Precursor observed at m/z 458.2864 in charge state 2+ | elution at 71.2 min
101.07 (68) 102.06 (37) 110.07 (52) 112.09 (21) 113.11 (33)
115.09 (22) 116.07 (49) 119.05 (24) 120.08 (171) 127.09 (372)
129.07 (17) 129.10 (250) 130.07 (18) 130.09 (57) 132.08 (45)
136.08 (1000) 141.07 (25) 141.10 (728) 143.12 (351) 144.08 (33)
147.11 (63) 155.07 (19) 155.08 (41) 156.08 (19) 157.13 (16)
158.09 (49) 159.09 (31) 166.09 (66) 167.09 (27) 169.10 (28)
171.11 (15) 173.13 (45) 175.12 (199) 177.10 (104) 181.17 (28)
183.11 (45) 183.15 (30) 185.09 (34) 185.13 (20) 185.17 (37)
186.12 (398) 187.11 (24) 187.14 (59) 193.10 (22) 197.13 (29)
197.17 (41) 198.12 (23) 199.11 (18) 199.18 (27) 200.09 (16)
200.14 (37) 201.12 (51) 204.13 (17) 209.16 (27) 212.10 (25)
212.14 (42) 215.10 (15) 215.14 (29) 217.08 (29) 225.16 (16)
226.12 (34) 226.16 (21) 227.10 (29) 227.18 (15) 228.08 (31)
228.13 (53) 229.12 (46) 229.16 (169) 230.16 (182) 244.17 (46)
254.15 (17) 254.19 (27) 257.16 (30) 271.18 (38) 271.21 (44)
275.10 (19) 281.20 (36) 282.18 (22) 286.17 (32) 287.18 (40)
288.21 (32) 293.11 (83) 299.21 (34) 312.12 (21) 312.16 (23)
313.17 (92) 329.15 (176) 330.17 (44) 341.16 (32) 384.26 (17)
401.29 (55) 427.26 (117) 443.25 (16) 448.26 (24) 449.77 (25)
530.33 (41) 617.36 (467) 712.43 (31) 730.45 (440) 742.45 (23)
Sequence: [Carbamidomethyl]-KLSELLR [0.80]; or K[Carbamidomethyl]LSELLR [0.10]
Protein match: Heat shock protein HSP 90-alpha (HSP90AA1, P07900); Position in protein: 458-464; Protein's organism: Homo sapiens
Matched peaks for the first candidate:
102.06 imm. E
112.09 imm. R-NH3
158.09 y1-NH3
175.12 y1
186.12 b1
271.18 y2-NH3
271.21 a2
281.20 b2-H2O
282.18 b2-NH3
288.21 y2
299.21 b2
312.16 internal LSE-H2O
330.17 internal LSE
384.26 y3-NH3
401.29 y3
443.25 internal LSEL
449.77 parent-NH3^2
530.33 y4
617.36 y5
712.43 y6-H2O
730.45 y6

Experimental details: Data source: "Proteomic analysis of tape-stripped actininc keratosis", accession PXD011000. The sample was sourced from Homo sapiens. Tape-stripped stratum corneum; RapiGest extraction with sonication and heating, TCEP reduction, iodoacetamide alkylation, trypsin digestion, Oasis HLB desalting; label-free LC-MS/MS on Q Exactive. Sample details: material: skin stratum corneum (tape strip); clinical group: actinic keratosis lesion. Proteins were subjected to digestion with trypsin. The instrument was Q Exactive, and the fragmentation method was HCD.